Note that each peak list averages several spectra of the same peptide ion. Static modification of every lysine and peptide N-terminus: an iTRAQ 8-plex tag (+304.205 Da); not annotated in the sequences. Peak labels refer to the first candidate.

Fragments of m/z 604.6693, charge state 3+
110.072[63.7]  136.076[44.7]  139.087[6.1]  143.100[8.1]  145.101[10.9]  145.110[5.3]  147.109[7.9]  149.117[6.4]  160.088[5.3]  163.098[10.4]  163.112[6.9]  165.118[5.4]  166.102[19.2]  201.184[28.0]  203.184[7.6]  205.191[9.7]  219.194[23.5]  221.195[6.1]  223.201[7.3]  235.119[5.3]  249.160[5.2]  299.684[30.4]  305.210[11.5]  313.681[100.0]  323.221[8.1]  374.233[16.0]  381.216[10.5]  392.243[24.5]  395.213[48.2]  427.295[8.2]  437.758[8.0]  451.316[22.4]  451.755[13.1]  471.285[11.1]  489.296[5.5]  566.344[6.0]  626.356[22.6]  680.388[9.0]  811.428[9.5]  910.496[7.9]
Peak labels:
451.316 y1
566.344 y2
680.388 y3
811.428 y4
910.496 y5
392.243 b1
489.296 b2
626.356 b3
313.681 b3++
395.213 b4++
451.755 b5++
471.285 b2-H2O
235.119 internal PH
110.072 imm H
136.076 imm Y
305.210 tag ion
Candidate: SPHYIVMNDK, probability 99%
Mods: only the fixed ones
Bonds covered: 9 of 9
Protein match: Glutamate/gamma-aminobutyrate antiporter (gadC, P63235)
Protein positions: 500-509
Organism: Escherichia coli

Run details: The sample was sourced from Escherichia coli. Precursors were fragmented using HCD.